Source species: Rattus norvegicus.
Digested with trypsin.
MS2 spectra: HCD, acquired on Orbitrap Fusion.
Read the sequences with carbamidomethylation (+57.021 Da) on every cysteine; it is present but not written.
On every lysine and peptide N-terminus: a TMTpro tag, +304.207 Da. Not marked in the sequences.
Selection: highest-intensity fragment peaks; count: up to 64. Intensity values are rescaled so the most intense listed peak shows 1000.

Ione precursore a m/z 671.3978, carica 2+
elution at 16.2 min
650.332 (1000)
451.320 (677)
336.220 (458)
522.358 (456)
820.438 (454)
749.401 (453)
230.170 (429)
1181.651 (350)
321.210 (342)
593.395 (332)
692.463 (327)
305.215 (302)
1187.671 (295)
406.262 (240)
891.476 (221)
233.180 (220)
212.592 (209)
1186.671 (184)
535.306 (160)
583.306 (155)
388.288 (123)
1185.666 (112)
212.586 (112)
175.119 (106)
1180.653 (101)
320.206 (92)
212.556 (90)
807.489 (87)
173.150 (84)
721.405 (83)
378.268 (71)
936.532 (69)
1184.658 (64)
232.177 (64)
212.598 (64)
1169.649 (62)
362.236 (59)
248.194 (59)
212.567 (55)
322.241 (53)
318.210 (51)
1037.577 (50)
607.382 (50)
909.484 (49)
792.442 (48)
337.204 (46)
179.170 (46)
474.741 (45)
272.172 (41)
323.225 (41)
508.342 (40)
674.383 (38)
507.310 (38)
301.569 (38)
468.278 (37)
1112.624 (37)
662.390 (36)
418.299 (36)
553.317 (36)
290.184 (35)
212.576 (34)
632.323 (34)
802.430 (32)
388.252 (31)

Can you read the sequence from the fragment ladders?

The precursor ion at m/z 671.3978 carries charge 2+, so its neutral mass is 1340.781 Da.

The y-ion series, read from the C-terminus, with a start of 19.018 (water plus a proton):
y1 451.320: +432.302 = K(+304.21)
y2 522.358: +71.038 = A
y3 593.395: +71.037 = A
y4 692.463: +99.068 = V
y5 807.489: +115.026 = D
y6 936.532: +129.043 = E
MH+ minus the last y ion: 405.26 = T with the terminal +304.21

The b series is read from the N-terminus and starts from a proton (1.007):
b1 406.262: +405.255 = T with the terminal +304.21
b2 535.306: +129.044 = E
b3 650.332: +115.026 = D
b4 749.401: +99.069 = V
b5 820.438: +71.037 = A
b6 891.476: +71.038 = A
Last b ion to whole peptide (MH+, less water): 432.30 = K(+304.21)

The peptide in the match is TEDVAAK, at 1340.780 Da by calculation.

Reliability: firm, 99%
Ion assignments: 451.320: y1 +K | 522.358: y2 +A | 593.395: y3 +A | 692.463: y4 +V | 807.489: y5 +D | 936.532: y6 +E | 406.262: b1 +T | 535.306: b2 +E | 650.332: b3 +D | 749.401: b4 +V | 820.438: b5 +A | 891.476: b6 +A | 632.323: b3-H2O | 802.430: b5-H2O | 378.268: a1 | 507.310: a2 | 721.405: a4 | 792.442: a5 | 662.390: prec-H2O^2 | 305.215: tag ion